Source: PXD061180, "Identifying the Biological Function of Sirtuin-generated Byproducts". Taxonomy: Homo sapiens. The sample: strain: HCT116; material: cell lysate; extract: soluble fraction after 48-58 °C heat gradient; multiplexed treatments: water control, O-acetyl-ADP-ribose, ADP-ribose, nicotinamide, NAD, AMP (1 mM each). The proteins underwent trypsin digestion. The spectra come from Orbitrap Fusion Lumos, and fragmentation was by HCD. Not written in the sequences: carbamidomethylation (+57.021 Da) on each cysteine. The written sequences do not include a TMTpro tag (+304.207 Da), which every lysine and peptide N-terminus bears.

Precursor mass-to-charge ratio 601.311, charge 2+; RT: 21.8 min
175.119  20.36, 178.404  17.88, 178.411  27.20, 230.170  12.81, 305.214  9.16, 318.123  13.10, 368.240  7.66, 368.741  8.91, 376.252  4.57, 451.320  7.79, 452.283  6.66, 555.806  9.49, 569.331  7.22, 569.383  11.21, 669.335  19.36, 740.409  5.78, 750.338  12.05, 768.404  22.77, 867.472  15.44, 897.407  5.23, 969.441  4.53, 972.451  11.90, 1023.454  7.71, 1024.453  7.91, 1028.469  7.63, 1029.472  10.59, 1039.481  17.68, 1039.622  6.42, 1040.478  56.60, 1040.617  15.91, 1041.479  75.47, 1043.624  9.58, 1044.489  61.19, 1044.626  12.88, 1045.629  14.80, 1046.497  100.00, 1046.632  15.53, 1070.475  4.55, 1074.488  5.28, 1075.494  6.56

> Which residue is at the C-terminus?
Arginine, symbol R.

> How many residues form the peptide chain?
Peptide length = 7 residues.

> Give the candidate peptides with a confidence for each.
FGCVVCR
Confidence: very strong

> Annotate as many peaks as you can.
175.119 [y1] | 305.214 [whole tag] | 318.123 [y2-NH3] | 452.283 [b1] | 669.335 [b3] | 740.409 [a4] | 750.338 [y6] | 768.404 [b4] | 867.472 [b5]

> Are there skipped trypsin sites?
None present.